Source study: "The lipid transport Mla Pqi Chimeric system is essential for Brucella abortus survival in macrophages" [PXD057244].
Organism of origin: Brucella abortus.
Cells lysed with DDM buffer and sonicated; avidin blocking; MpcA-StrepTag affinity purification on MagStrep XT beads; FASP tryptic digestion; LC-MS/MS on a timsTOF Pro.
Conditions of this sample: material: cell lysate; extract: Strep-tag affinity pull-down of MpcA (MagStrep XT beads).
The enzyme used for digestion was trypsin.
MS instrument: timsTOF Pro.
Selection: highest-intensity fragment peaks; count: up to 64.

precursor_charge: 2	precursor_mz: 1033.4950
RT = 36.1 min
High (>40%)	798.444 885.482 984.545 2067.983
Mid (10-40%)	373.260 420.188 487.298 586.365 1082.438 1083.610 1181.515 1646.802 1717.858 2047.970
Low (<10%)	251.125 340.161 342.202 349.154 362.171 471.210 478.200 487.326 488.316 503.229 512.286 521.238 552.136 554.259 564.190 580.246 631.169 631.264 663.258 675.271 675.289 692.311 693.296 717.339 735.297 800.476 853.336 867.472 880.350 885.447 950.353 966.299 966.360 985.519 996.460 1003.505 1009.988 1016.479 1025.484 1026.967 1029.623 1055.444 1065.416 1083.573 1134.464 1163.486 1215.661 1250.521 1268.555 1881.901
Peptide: ANYATGNC(+57.02)MVVSPDVGGVVR
How sure: 99%
Formula: C86H140N26O29S2; Calculated mass: 2064.9721 Da; Precursor mass error: +1.6 ppm; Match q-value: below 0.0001; Organism: Brucella abortus; Precursor neutral mass: 2064.975 Da
Peak annotations:
m/z 885.482: y9
m/z 798.444: y8
m/z 984.545: y10
m/z 1083.610: y11
m/z 1717.858: y17
m/z 487.298: y5
m/z 1181.515: b11
m/z 1646.802: y16
m/z 420.188: b4
m/z 1082.438: b10
m/z 586.365: y6
m/z 373.260: y3
m/z 1250.521: b12-H2O
m/z 521.238: b5
m/z 1268.555: b12
m/z 966.360: b9-NH3
m/z 503.229: b5-H2O
m/z 1163.486: b11-H2O
m/z 349.154: b3
m/z 675.271: b7-NH3
m/z 1065.416: b10-NH3
m/z 867.472: y9-H2O
m/z 692.311: b7